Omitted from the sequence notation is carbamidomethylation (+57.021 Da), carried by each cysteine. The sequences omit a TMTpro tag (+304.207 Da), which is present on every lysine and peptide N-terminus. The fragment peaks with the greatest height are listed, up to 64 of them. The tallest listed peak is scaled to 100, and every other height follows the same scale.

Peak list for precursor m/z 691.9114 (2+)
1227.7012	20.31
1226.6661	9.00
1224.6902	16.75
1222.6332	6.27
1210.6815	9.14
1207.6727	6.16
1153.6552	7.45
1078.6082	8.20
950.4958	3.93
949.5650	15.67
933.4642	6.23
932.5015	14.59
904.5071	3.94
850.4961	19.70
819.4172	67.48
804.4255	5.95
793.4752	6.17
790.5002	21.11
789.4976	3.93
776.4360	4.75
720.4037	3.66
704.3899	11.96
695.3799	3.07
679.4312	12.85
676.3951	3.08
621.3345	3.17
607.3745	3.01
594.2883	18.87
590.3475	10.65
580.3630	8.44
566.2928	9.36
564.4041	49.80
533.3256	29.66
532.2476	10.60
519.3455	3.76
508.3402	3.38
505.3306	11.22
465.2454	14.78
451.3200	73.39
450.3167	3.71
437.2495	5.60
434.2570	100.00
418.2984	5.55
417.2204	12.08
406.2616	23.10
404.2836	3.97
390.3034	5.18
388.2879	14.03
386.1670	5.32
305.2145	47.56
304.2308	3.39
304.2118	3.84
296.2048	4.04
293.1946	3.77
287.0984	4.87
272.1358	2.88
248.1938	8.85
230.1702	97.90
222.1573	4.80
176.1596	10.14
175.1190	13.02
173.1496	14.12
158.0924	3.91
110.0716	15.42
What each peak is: b1 (434.26); y1 (451.32); b5 (819.42); y2 (564.40); cleaved tag (305.21); b2 (533.33); a1 (406.26); y5 (850.50); y6 (949.57); b6 (932.50); y3 (679.43); b4 (704.39); a2 (505.33); b3 (590.35); y4 (793.48); internal-VGND (386.17); internal-GND (287.10); a6 (904.51); a4 (676.40)
Assignment: EVGNDLK - 0.99
Mods: only the fixed ones | Elemental formula: C48[13C]14H105N11[15N]4O19 | Calculated monoisotopic mass: 1381.8062 Da | Bond coverage: 6 of 6 | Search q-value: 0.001 | Protein match: RAD50-interacting protein 1 (RINT1, Q6NUQ1) | Protein positions: 63-69 | Species: Homo sapiens | Neutral mass: 1381.808 Da

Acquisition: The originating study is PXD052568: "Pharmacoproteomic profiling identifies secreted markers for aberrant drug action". The sample was prepared from Homo sapiens. Secretome or cell samples prepared by SP3 with trypsin/LysC digestion, TMT or TMTpro labelling, and high-pH reversed-phase fractionation. Nano-LC C18 (50 cm) separation, data-dependent HCD on Q Exactive or Orbitrap Fusion Lumos. Sample details: strain: HepaRG. The sample was digested using trypsin.